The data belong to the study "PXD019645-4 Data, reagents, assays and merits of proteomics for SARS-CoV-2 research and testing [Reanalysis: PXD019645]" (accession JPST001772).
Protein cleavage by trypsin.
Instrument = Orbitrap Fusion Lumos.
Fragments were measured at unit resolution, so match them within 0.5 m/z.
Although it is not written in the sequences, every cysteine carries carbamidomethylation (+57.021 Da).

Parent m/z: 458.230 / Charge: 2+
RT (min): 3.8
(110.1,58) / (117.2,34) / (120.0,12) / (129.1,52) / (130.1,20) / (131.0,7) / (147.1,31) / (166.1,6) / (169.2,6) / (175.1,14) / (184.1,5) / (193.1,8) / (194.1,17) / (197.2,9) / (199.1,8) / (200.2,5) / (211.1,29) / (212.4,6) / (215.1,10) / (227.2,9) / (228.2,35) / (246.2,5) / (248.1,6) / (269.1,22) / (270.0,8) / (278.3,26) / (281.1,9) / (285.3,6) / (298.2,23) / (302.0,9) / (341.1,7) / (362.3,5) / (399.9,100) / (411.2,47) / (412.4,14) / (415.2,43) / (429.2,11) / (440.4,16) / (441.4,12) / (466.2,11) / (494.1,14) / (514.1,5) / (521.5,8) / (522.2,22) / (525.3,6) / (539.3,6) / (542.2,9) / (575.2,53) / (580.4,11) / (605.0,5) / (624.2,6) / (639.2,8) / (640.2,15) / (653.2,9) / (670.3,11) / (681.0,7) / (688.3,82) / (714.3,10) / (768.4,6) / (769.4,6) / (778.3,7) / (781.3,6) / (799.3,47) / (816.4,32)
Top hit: VQLCHMK - 0.99
Modified residues: only the fixed ones | Formula: C38H66N12O10S2 | Measured neutral mass: 914.445 Da | Residues the ladder does not order: none
Fragment matches:
110.1: immonium H
129.1: y(1)-H2O+
147.1: y(1)+
211.1: b(2)-NH3+
228.2: b(2)+
278.3: y(2)+
341.1: b(3)+
415.2: y(3)+
575.2: y(4)+
670.3: y(5)-H2O+
688.3: y(5)+
769.4: b(6)+
816.4: y(6)+